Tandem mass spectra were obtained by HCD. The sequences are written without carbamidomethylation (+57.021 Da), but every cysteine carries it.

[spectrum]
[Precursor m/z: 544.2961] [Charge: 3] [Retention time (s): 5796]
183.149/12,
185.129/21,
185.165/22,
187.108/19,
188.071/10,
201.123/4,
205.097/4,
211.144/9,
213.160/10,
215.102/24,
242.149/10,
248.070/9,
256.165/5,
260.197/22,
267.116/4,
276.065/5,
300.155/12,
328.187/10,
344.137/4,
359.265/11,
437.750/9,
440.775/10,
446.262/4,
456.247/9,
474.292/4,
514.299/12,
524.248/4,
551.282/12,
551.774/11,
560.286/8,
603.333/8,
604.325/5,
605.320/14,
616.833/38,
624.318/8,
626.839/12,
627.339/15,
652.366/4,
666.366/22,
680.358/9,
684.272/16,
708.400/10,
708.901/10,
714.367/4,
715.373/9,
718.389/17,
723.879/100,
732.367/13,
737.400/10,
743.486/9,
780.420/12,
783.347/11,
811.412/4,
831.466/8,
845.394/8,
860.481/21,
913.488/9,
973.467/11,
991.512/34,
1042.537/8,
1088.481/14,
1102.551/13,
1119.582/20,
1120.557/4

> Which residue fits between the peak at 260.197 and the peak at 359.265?
It works out to 99.068, which fits valine (V) (residue mass 99.068).

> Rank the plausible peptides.
  ALDVLQMKEEDVLK | confident, 99%

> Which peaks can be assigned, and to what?
b2 = 185.13, internal-VL-CO = 185.17, internal-DV-CO = 187.11, internal-VL = 213.16, internal-DV = 215.10, internal-LQ = 242.15, y2 = 260.20, b3 = 300.16, internal-LDV = 328.19, y3 = 359.27, internal-DVLQ = 456.25, y4 = 474.29, y9-H2O(2+) = 551.28, y9-NH3(2+) = 551.77, y9(2+) = 560.29, y5 = 603.33, y10(2+) = 616.83, y11(2+) = 666.37, y6-H2O = 714.37, y12(2+) = 723.88, y13(2+) = 780.42, y8 = 991.51, y9-NH3 = 1102.55

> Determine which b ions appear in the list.
b2 and b3.

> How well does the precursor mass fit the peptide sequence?
Error +1.0 ppm vs. calculated m/z 544.2955.

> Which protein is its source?
Small ribosomal subunit protein uS2B (RPSA2, A0A8I5KQE6), residues 4 to 17 (other genes whose proteins hold it: 1).

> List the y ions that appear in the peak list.
y2, y3, y4, y5, y8, y9, y10, y11, y12 and y13.